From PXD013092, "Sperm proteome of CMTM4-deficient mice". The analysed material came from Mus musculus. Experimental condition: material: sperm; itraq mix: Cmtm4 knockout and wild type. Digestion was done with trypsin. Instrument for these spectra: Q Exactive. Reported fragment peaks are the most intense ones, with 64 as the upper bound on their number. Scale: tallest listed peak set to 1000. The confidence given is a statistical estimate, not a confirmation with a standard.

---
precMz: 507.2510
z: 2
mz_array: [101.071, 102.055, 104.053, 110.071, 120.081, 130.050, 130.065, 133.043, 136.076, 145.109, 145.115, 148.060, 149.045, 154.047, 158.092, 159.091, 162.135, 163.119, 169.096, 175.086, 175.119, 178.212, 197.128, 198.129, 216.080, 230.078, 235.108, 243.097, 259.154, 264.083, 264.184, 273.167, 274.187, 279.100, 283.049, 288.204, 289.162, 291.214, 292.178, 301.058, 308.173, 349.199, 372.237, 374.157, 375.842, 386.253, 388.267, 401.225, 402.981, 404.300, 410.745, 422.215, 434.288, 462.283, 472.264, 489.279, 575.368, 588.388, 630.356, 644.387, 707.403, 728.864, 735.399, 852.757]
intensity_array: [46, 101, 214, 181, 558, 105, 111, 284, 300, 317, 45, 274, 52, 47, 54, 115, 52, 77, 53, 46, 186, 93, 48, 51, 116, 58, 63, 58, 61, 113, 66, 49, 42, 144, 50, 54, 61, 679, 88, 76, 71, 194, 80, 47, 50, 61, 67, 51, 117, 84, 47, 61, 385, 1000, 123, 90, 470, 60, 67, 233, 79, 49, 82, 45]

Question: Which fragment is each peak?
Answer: y1 +E (148.060); y2 +M (279.100); b1 +[+144.1021]-F (292.178); b2 +G (349.199); b3 +I (462.283); b4 +I (575.368); b5 +C[+57.0215] (735.399); y1-18 (130.050); a1 (264.184); a3 (434.288); a5 (707.403); Imm-E (102.055); Imm-M (104.053); Imm-F (120.081); Imm-C(cam) (133.043); tag ion (145.109)

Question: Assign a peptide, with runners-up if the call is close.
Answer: [+144.1021]-FGIIC[+57.0215]ME, firm, 98%

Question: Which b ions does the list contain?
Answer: b1, b2, b3, b4 and b5.